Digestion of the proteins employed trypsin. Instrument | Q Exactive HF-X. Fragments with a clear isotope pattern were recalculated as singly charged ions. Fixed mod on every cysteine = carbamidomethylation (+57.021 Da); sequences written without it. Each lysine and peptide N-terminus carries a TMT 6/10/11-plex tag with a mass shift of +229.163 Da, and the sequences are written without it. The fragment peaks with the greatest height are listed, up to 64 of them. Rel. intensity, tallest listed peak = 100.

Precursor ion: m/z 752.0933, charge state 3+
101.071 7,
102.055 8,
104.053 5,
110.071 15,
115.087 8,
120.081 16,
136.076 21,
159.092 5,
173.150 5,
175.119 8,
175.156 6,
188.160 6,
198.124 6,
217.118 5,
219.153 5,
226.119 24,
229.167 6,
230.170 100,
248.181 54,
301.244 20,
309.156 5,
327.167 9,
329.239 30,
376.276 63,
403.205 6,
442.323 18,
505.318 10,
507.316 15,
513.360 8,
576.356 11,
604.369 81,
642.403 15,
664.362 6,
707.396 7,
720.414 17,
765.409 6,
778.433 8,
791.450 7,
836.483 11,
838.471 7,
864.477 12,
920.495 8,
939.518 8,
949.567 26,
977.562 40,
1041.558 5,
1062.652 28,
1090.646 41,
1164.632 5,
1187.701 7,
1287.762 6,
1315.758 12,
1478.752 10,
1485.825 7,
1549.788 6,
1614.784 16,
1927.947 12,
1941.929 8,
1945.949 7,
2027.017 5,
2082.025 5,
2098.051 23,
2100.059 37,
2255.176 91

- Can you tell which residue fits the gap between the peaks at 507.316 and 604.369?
  Delta = 97.053; match: proline (P) (residue mass 97.053).

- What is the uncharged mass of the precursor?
  The value is 2253.258 Da, the product of (m/z − 1.00728) and 3.

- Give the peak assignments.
  y1 +K at 376.276, y2 +M at 507.316, y3 +P at 604.369, y5 +SF at 838.471, y6 +T at 939.518, y8 +PQ at 1164.632, b3 +YRD at 664.362, b4 +T at 765.409, b5 +V at 864.477, b6 +L at 977.562, b7 +L at 1090.646, b8 +P at 1187.701, b9 +Q at 1315.758, b11-18 at 1485.825, a5 at 836.483, a6 at 949.567, a7 at 1062.652, a9 at 1287.762, int PQT-18 at 309.156, int PQT at 327.167, imm. Q at 101.071, imm. M at 104.053, imm. F at 120.081, imm. Y at 136.076, intact tag at 230.170

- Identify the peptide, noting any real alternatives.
  YRDTVLLPQTSFPMK
Certainty: 0.99